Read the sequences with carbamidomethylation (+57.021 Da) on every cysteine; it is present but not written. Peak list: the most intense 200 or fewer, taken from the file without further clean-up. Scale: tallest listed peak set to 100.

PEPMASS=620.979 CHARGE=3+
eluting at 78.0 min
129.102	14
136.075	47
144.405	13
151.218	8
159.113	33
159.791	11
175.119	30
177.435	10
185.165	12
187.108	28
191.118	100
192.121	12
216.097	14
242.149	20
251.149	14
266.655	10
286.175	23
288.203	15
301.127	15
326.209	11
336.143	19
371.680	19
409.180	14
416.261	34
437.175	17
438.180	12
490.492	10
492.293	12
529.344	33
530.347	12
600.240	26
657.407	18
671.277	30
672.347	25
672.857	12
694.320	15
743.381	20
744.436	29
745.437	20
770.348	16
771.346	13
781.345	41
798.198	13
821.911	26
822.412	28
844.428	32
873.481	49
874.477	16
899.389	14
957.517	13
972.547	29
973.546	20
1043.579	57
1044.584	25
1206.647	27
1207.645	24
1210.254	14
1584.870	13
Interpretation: AFPSDHYAVESQIQLR
Estimated confidence: firm
PTMs: none
Molecular formula: C83H125N23O26
Theoretical neutral mass: 1859.9166 Da
Cleavages seen: 11 of 15
Protein's organism: Sparus aurata
Precursor neutral mass: 1859.915 Da
Residues the ladder does not order: A1-F2, P3-H6
Fragment assignments: y_1 at 175.119 | y_2 at 288.203 | y_3 at 416.261 | y_4 at 529.344 | y_5 at 657.407 | y_6 at 744.436 | y_7 at 873.481 | y_8 at 972.547 | y_9 at 1043.579 | y_10 at 1206.647 | y_14++ at 821.911 | a_2 at 191.118 | SQ internal at 216.097 | QI internal at 242.149 | HY internal at 301.127 | PSDH internal at 437.175 | PSDHY internal at 600.240 | PSDHYA internal at 671.277 | imm Y at 136.075 | a_2 isotope at 192.121 | y_4 isotope at 530.347 | y_6 isotope at 745.437 | y_14++ isotope at 822.412 | y_8 isotope at 973.546 | y_9 isotope at 1044.584 | y_10 isotope at 1207.645

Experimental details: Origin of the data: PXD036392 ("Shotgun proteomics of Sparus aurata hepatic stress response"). This one is from Sparus aurata. Conditions of this sample: material: liver; trial: overcrowding; time: 54 days. Protease: trypsin. Analysis was carried out on Q Exactive.